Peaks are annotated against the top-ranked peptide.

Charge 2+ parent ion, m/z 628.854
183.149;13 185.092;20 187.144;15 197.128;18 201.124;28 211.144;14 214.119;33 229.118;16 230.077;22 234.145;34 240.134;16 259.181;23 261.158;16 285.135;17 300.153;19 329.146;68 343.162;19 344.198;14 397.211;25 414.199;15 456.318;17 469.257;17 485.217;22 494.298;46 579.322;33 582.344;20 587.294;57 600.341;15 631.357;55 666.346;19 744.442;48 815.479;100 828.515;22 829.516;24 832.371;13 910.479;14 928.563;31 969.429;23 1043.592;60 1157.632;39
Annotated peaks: internal LS at 201.124; b2 at 214.119; internal DL at 229.118; internal ND at 230.077; y2 at 234.145; internal FL at 261.158; internal HF at 285.135; internal DLA at 300.153; b3 at 329.146; internal NDL at 343.162; internal NDLA at 414.199; internal ALHF at 469.257; y4 at 494.298; y10^2+ at 579.322; y5 at 631.357; y6 at 744.442; y7 at 815.479; b8 at 910.479; y8 at 928.563; y9 at 1043.592; y10 at 1157.632
Proposed peptide: VNDLALHFLSK, 99%
Mods: none | Theoretical neutral mass: 1255.6925 Da | Share of listed intensity explained: 65% | Bond coverage: 9 of 10 | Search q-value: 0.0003 | Species: Saccharomyces cerevisiae | Residues whose order the peaks leave open: S10-K11

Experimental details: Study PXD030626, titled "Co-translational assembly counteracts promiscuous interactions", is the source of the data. The specimen is from Saccharomyces cerevisiae. Conditions of this sample: material: affinity pull-down eluate. Enzyme used for proteolysis: trypsin. Run on Orbitrap Fusion Lumos. Note that fragments of known charge are reported as if singly charged.